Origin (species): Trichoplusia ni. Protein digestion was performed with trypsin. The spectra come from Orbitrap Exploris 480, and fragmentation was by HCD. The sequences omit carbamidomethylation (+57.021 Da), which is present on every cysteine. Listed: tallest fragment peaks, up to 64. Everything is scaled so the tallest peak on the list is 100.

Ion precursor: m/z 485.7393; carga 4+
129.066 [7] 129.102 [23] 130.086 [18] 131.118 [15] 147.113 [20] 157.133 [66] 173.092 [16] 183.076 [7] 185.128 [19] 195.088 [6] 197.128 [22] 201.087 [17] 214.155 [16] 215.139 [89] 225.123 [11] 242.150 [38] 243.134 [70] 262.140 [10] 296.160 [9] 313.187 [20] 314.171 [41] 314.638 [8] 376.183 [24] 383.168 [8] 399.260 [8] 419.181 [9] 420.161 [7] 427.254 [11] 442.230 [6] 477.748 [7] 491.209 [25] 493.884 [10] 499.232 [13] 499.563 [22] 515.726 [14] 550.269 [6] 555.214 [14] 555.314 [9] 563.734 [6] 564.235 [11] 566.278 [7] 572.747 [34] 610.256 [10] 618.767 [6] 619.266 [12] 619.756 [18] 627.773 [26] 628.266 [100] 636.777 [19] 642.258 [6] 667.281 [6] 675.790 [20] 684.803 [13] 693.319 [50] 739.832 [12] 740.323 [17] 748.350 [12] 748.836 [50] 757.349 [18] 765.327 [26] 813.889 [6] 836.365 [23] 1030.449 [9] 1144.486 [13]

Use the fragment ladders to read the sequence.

The precursor at m/z 485.7393, charge 4+, has a neutral mass of 1938.928 Da.

y series, C-terminal end first, starting from the mass of water plus a proton (19.018):
y1 147.113: +128.095 = K
y2 262.140: +115.027 = D
y3 376.183: +114.043 = N
y4 491.209: +115.026 = D
y5 628.266: +137.057 = H
y6 765.327: +137.061 = H
y7 836.365: +71.038 = A
y9 1030.449: +194.084 = a gap consistent with G + H
y10 1144.486: +114.037 = N
Whole peptide (MH+) minus the last y ion: 795.45 = unidentified residues

b series, N-terminal residue first, counted from a proton (1.007):
b2 243.134: +242.127 = a gap consistent with E + L/I, or K + N
b3 314.171: +71.037 = A
b4 427.254: +113.083 = L/I
b5 555.314: +128.060 = Q

Given the precursor mass, the b ion at 555.314 and the y ion at 1144.486 break bonds that are 241.14 apart: a gap consistent with L/I + Q

What the steps support is [242.127]ALQ[241.14]N[194.084]AHHDNDK; they leave the rest open. Each L may be isoleucine.

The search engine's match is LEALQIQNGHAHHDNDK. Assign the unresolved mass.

242.127: LE, 242.127 by calculation
241.14: IQ, 241.143 by calculation
194.084: GH, 194.080 by calculation
Peptide mass: 1938.930 Da (calculated).

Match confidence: 99%
Fragment ions:
* 129.10 = y1-H2O
* 130.09 = y1-NH3
* 147.11 = y1
* 157.13 = int. AL-CO
* 173.09 = int. EA-CO
* 183.08 = int. EA-H2O
* 185.13 = int. AL
* 195.09 = int. GH
* 201.09 = int. EA
* 214.16 = int. LQ-CO
* 215.14 = a2
* 225.12 = b2-H2O
* 242.15 = int. LQ
* 243.13 = b2
* 262.14 = y2
* 296.16 = b3-H2O
* 313.19 = int. ALQ
* 314.17 = b3
* 314.64 = y5(2+)
* 376.18 = y3
* 383.17 = y6(2+)
* 399.26 = a4
* 427.25 = b4
* 442.23 = int. EALQ
* 491.21 = y4
* 515.73 = y9(2+)
* 555.31 = b5
* 564.24 = y10-NH3(2+)
* 572.75 = y10(2+)
* 610.26 = y5-H2O
* 627.77 = y11-H2O(2+)
* 628.27 = y5
* 636.78 = y11(2+)
* 684.80 = y12-NH3(2+)
* 693.32 = y12(2+)
* 748.35 = y13-H2O(2+)
* 748.84 = y13-NH3(2+)
* 757.35 = y13(2+)
* 765.33 = y6
* 813.89 = y14(2+)
* 836.37 = y7
* 1030.45 = y9
* 1144.49 = y10